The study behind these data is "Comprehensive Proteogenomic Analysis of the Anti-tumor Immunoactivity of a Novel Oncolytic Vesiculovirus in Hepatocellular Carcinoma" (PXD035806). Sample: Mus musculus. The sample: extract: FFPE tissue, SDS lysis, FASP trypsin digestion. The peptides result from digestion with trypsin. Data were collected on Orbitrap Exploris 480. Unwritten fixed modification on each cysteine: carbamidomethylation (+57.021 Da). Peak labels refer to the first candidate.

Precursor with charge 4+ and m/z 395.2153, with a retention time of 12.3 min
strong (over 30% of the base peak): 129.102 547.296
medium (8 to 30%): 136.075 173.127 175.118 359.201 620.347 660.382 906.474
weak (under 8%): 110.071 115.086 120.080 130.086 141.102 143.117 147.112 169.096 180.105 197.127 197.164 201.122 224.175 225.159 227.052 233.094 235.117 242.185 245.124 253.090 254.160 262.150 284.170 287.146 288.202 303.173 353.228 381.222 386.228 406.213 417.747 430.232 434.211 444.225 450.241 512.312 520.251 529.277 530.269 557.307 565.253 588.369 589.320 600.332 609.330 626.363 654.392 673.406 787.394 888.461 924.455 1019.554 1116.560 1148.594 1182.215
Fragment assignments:
y1 +R 175.12
y2 +S 262.15
y3 +P 359.20
y3(2+) 180.11
y4 +A 430.23
y7 +DLE 787.39
y8 +H 924.46
b2 +RP 254.16
b3 +V 353.23
b6 +VTT 654.39
b8 +HD 906.47
b9 +L 1019.55
b10 +E 1148.59
y2-NH3 245.12
b8-H2O 888.46
imm. H 110.07
First choice: RPVVTTHDLEAPSR
How sure: 0.99
Modified residues: none; Formula: C67H112N22O22; Calculated monoisotopic mass: 1576.8322 Da; Precursor mass error: -0.0 ppm; Explained intensity: 22%; Bonds covered: 10 of 13; Source protein: Microtubule-associated protein 1S (Map1s, Q8C052); Residues: 446-459; Species: Mus musculus; Measured neutral mass: 1576.832 Da; Residues the ladder does not order: R1-P2, V4-T6